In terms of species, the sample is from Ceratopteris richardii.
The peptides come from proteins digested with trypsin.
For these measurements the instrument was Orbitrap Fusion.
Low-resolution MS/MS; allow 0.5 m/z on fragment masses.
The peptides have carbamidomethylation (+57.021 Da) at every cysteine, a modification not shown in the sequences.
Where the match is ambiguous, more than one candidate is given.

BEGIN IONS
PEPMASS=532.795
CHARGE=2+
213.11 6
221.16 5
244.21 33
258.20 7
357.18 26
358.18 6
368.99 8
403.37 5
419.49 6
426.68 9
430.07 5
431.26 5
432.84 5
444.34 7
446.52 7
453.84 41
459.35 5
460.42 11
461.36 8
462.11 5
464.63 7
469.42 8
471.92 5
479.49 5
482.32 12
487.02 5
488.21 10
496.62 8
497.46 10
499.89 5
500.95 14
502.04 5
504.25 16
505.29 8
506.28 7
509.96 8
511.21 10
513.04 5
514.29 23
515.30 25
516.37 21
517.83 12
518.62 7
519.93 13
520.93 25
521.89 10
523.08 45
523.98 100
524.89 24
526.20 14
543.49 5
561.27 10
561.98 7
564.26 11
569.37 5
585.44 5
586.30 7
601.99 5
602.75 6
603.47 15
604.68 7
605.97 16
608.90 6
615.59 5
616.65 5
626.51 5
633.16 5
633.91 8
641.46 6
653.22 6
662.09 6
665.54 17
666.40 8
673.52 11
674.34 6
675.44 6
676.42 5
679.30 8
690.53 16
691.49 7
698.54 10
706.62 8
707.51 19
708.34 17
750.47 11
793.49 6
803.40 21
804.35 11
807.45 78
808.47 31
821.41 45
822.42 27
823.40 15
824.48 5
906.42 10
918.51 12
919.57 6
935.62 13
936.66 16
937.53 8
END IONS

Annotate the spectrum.
244.21 y2; 258.20 b3; 357.18 y3; 358.18 y3 13C; 453.84 y8(2+); 462.11 b5; 482.32 y9(2+); 504.25 y4; 523.98 precursor-18(2+); 561.27 b6; 603.47 y5; 750.47 y6; 803.40 b8-18; 804.35 b8-18 13C; 807.45 y7; 808.47 y7 13C; 821.41 b8; 822.42 b8 13C; 906.42 y8; 918.51 b9; 919.57 b9 13C

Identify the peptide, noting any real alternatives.
TGVGM[Oxidation]VFLPK, probability 99%